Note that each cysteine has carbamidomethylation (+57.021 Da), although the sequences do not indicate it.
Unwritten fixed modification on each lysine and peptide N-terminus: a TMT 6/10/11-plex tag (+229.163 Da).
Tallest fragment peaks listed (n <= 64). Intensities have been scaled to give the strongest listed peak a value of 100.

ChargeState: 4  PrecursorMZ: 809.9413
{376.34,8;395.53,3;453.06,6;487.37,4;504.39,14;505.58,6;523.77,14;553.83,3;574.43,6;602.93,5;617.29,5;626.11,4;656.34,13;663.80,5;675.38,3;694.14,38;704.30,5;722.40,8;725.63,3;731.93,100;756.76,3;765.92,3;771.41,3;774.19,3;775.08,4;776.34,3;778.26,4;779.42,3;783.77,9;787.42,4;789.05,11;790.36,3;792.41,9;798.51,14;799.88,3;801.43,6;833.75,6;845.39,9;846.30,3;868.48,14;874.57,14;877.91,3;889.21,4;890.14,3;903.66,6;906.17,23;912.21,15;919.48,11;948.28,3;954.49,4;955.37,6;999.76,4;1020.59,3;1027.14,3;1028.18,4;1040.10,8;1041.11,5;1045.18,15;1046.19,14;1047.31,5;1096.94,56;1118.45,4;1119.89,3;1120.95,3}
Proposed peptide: SKDDSDKENVCLLPDESIQK
Probability correct: 99%
Other candidates: nothing close
Mods: only the fixed ones | Chemical formula: C127[13C]16H238N30[15N]4O47S | Monoisotopic mass: 3235.7417 Da | Matched intensity: 34% | Taxon: Homo sapiens | Measured neutral mass: 3235.736 Da | Residues whose order the peaks leave open: S1-N9, C11-L12, P14-E16
Peak identities:
{376.34,8 (y1);395.53,3 (?);453.06,6 (?);487.37,4 (?);504.39,14 (y2);505.58,6 (y2 isotope);523.77,14 (y7²⁺);553.83,3 (?);574.43,6 (?);602.93,5 (?);617.29,5 (?);626.11,4 (?);656.34,13 (b11³⁺ or b2-H2O);663.80,5 (?);675.38,3 (?);694.14,38 (b12³⁺);704.30,5 (?);722.40,8 (?);725.63,3 (?);731.93,100 (?);756.76,3 (?);765.92,3 (y11²⁺);771.41,3 (?);774.19,3 (?);775.08,4 (?);776.34,3 (?);778.26,4 (?);779.42,3 (?);783.77,9 (?);787.42,4 (?);789.05,11 (?);790.36,3 (?);792.41,9 (?);798.51,14 (?);799.88,3 (?);801.43,6 (?);833.75,6 (?);845.39,9 (b16³⁺);846.30,3 (?);868.48,14 (?);874.57,14 (b17³⁺);877.91,3 (?);889.21,4 (?);890.14,3 (?);903.66,6 (b10²⁺);906.17,23 (?);912.21,15 (b18³⁺);919.48,11 (?);948.28,3 (?);954.49,4 (?);955.37,6 (?);999.76,4 (?);1020.59,3 (?);1027.14,3 (?);1028.18,4 (?);1040.10,8 (b12²⁺);1041.11,5 (?);1045.18,15 (?);1046.19,14 (?);1047.31,5 (?);1096.94,56 (b13²⁺);1118.45,4 (?);1119.89,3 (?);1120.95,3 (?)}

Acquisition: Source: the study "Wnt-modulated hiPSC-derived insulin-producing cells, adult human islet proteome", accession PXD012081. The biological source of the sample is Homo sapiens. Experimental condition: run type: fraction series; material: hiPSC-derived pancreatic endocrine cells and adult pancreatic islets (mixed in TMT pool); extract: basic pH reversed-phase peptide fraction. Enzyme used for proteolysis: trypsin. MS2 spectra: CID, acquired on Orbitrap Fusion. Fragment m/z values are accurate only to about 0.5.